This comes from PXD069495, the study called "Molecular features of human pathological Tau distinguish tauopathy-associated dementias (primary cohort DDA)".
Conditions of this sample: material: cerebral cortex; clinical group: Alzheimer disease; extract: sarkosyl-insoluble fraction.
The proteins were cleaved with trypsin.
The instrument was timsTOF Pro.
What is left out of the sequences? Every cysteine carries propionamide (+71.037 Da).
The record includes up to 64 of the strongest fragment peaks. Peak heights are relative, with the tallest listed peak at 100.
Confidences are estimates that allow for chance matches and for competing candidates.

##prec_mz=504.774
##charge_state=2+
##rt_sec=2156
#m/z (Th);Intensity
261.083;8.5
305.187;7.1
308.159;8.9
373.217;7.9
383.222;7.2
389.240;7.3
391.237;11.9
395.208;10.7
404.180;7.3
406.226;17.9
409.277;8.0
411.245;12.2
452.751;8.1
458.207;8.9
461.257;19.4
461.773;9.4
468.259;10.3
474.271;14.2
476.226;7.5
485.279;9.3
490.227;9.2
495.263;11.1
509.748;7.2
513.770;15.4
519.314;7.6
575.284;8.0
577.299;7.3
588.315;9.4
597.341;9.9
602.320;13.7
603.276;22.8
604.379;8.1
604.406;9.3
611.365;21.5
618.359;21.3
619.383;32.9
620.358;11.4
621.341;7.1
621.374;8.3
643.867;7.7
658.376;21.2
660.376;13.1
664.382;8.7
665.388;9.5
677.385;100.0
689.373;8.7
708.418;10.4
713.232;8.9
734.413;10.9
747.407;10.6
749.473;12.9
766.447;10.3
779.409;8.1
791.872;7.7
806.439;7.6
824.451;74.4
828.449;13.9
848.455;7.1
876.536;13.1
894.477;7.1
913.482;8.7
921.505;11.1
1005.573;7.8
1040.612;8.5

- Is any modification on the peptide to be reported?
  None to report.

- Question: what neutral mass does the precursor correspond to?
  Taking the proton mass 1.00728 off the m/z and then multiplying by 2 gives 1007.533 Da.

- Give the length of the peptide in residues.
  It has 10 residues.

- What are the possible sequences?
  1. SPFGTITSAK, 99%

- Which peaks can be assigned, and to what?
  305.19 (y3), 406.23 (y4), 461.26 (y9²⁺), 490.23 (b5), 519.31 (y5), 620.36 (y6), 677.39 (y7), 806.44 (y8-H2O), 824.45 (y8), 921.51 (y9)

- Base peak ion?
  The ion at m/z 677.385 is y7, corresponding to the last 7 residues (GTITSAK), charge 1+.